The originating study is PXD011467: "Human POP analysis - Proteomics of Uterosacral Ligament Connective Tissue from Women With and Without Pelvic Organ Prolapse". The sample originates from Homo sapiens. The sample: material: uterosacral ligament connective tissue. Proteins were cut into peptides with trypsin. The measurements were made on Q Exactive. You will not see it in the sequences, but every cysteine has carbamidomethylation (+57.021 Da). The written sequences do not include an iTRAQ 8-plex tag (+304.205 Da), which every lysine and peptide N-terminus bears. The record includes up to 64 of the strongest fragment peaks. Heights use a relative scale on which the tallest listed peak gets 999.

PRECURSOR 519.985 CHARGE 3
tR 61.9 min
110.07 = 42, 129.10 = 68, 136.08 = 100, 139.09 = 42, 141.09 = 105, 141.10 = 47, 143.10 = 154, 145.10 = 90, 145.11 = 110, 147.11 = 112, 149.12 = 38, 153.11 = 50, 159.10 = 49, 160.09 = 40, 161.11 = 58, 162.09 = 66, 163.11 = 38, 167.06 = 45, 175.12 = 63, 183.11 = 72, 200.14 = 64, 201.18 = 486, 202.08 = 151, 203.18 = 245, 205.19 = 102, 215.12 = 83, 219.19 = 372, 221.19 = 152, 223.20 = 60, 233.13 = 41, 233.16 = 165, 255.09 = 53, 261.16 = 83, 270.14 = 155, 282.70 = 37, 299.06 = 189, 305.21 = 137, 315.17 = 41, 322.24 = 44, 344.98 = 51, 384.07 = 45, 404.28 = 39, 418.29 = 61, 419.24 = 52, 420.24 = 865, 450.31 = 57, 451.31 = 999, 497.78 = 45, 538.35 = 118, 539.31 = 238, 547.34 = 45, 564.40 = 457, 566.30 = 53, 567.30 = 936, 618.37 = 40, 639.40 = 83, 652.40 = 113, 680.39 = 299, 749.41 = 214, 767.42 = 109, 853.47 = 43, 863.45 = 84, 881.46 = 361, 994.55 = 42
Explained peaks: 202.08 (int SN), 233.16 (int FI-CO), 261.16 (int FI), 282.70 (y2++), 305.21 (intact tag), 315.17 (int ISN), 420.24 (b1), 451.31 (y1), 539.31 (a2), 564.40 (y2), 567.30 (b2), 652.40 (a3), 680.39 (b3), 749.41 (b4-H2O), 767.42 (b4), 853.47 (a5), 863.45 (b5-H2O), 881.46 (b5), 994.55 (b6)
What it could be:
1. DFISNLLK (secure)
Mods: only the fixed ones
Explained intensity: 57%
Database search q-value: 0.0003
Protein: Myosin light chain kinase, smooth muscle (MYLK, Q15746)
Measured neutral mass: 1556.933 Da
Stretches of unproven order: none